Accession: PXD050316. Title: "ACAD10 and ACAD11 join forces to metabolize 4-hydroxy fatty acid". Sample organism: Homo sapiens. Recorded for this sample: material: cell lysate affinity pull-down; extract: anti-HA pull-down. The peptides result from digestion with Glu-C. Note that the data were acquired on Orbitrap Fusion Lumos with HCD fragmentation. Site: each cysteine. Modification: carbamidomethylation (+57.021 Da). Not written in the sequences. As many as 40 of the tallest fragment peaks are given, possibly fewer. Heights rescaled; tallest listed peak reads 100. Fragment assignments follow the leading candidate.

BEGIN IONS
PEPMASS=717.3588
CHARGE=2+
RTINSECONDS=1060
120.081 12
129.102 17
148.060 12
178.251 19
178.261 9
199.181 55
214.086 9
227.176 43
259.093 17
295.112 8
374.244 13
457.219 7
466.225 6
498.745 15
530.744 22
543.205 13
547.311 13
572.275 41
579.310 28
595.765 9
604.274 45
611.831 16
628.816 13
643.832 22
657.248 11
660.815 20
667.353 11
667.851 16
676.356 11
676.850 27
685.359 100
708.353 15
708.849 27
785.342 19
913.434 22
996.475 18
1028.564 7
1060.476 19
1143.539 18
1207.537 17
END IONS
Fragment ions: 685.359 (parent-CH4SO^2+) | 199.181 (a2) | 604.274 (y9^2+) | 227.176 (b2) | 572.275 (y9-CH4SO^2+) | 579.310 (b9^2+) | 708.849 (parent-NH3^2+) | 913.434 (y7) | 643.832 (b10^2+) | 530.744 (y8^2+) | 660.815 (y10^2+) | 1060.476 (y8) | 785.342 (y6) | 1143.539 (y9-CH4SO) | 996.475 (y8-CH4SO) | 1207.537 (y9) | 259.093 (y2-H2O) | 708.353 (parent-H2O^2+) | 374.244 (b3) | 543.205 (y4) | 628.816 (y10-CH4SO^2+) | 120.081 (imm F) | 148.060 (y1) | 657.248 (y5) | 595.765 (y9-NH3^2+) | 295.112 (int(FM(ox))) | 1028.564 (b8) | 457.219 (y7^2+)
Match: LLFM(ox)KKNHEEE - very strong
Calculated monoisotopic mass: 1432.7021 Da | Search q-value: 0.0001 | Residues whose order the peaks leave open: none